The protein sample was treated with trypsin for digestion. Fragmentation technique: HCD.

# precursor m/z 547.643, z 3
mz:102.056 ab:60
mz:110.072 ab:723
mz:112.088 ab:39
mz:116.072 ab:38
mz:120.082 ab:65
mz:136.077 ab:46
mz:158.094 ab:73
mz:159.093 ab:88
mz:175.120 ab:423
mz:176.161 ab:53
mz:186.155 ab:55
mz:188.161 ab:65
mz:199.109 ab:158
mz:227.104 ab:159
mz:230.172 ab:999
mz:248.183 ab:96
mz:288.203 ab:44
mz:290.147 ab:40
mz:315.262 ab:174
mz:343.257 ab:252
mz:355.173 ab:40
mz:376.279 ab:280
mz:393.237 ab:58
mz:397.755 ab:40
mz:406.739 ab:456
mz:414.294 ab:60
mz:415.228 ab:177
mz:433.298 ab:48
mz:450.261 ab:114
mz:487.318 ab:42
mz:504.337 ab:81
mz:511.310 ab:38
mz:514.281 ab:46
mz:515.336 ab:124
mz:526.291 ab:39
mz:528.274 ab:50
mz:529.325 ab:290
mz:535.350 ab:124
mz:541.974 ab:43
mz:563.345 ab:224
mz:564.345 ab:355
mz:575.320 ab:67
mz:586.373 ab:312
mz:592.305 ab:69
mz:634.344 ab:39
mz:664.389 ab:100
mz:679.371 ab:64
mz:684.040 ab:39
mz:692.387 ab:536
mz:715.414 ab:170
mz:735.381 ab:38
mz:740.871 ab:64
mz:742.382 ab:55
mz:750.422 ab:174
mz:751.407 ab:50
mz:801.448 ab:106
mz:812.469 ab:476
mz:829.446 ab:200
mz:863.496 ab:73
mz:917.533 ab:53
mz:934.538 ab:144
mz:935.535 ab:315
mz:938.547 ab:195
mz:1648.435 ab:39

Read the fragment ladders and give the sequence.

Since the precursor at m/z 547.643 has charge 3+, its neutral mass is 1639.907 Da.

y ladder from the C-terminus, baseline water + proton = 19.018:
y1 175.120: +156.102 = R
y2 288.203: +113.083 = L/I
y 515.336: +227.133 = tentatively A + R, or L/I + N, or Q + V, order unknown
y 586.373: +71.037 = A
y 715.414: +129.041 = E
y 812.469: +97.055 = P
Step from the last y ion to MH+: 828.45 = an unread stretch

Reading from the N-terminal end, the b series starts at a proton (1.007):
b1 393.237: +392.230 = Y with the terminal +229.16
b2 450.261: +57.024 = G
b3 563.345: +113.084 = L/I
b4 692.387: +129.042 = E
b5 829.446: +137.059 = H

These singly charged ions give only part of the sequence: (+229.16)-YGLEHPEA[gap 227.133]LR. Read L as L or I.

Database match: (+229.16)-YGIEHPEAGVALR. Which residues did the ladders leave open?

The gap of 227.133 is GVA, calculated 227.127.
The peptide's calculated mass is 1639.888 Da.

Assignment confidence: 99%
Matched peaks: 230.172 [tag ion]; 110.072 [imm H]; 692.387 [b4]; 812.469 [y8]; 406.739 [y8^2+]; 175.120 [y1]; 586.373 [y6]; 563.345 [b3]; 829.446 [b5]; 415.228 [b5^2+]; 715.414 [y7]; 227.104 [int(PE)]; 199.109 [int(PE-CO)]; 535.350 [a3]; 515.336 [y5]; 450.261 [b2]; 801.448 [a5]; 664.389 [a4]; 158.094 [y1-NH3]; 592.305 [b9^2+]; 102.056 [imm E]; 393.237 [b1]; 528.274 [b7^2+]; 136.077 [imm Y]; 288.203 [y2]; 112.088 [imm R-NH3]